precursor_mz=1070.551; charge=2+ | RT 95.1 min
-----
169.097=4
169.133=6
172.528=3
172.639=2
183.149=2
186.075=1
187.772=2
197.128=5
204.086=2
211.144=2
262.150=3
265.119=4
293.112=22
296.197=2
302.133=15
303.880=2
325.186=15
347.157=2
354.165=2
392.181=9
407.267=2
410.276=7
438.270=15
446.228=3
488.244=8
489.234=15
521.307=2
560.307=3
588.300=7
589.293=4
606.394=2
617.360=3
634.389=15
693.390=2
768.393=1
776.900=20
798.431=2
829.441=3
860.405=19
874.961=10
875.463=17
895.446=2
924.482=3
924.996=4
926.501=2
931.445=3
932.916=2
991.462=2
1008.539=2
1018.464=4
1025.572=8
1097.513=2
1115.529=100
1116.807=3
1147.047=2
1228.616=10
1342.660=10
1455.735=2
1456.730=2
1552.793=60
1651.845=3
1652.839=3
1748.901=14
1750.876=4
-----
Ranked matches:
- YEVPVPLNIPSAPSSTPESR	99%
Modified residues: none | Elemental formula: C95H150N24O32 | Calculated mass: 2139.0848 Da | Cleavages seen: 14 of 19 | Protein: Sucrase-isomaltase, intestinal (Mgam, A0A571BF69) | Order not shown by the fragments: Y1-E2, P13-S15, P17-E18, S19-R20
Peak assignments:
-----
169.097=4 [int. AP]
169.133=6 [int. VP-CO]
172.528=3 [unassigned]
172.639=2 [unassigned]
183.149=2 [int. PL-CO]
186.075=1 [unassigned]
187.772=2 [unassigned]
197.128=5 [int. VP]
204.086=2 [unassigned]
211.144=2 [int. PL]
262.150=3 [y2]
265.119=4 [a2]
293.112=22 [b2]
296.197=2 [int. VPV]
302.133=15 [unassigned]
303.880=2 [unassigned]
325.186=15 [int. PLN]
347.157=2 [unassigned]
354.165=2 [unassigned]
392.181=9 [b3]
407.267=2 [int. PVPL]
410.276=7 [unassigned]
438.270=15 [int. PLNI]
446.228=3 [unassigned]
488.244=8 [y4]
489.234=15 [b4]
521.307=2 [int. PVPLN]
560.307=3 [a5]
588.300=7 [b5]
589.293=4 [y5]
606.394=2 [unassigned]
617.360=3 [unassigned]
634.389=15 [int. PVPLNI]
693.390=2 [unassigned]
768.393=1 [y15-NH3++]
776.900=20 [y15++]
798.431=2 [b7]
829.441=3 [unassigned]
860.405=19 [y8]
874.961=10 [y17++]
875.463=17 [y17++ isotope]
895.446=2 [b8-NH3]
924.482=3 [y18++]
924.996=4 [unassigned]
926.501=2 [unassigned]
931.445=3 [y9]
932.916=2 [unassigned]
991.462=2 [unassigned]
1008.539=2 [b9-NH3]
1018.464=4 [y10]
1025.572=8 [b9]
1097.513=2 [y11-H2O]
1115.529=100 [y11]
1116.807=3 [unassigned]
1147.047=2 [unassigned]
1228.616=10 [y12]
1342.660=10 [y13]
1455.735=2 [y14]
1456.730=2 [y14 isotope]
1552.793=60 [y15]
1651.845=3 [y16]
1652.839=3 [b16]
1748.901=14 [y17]
1750.876=4 [unassigned]
-----

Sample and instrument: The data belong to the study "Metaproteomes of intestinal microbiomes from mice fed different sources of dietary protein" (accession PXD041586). Recorded for this sample: strain: C57BL/6J; material: feces; treatment: 20% casein protein diet. Digest: trypsin. Instrument: Q Exactive HF (fragmentation by HCD).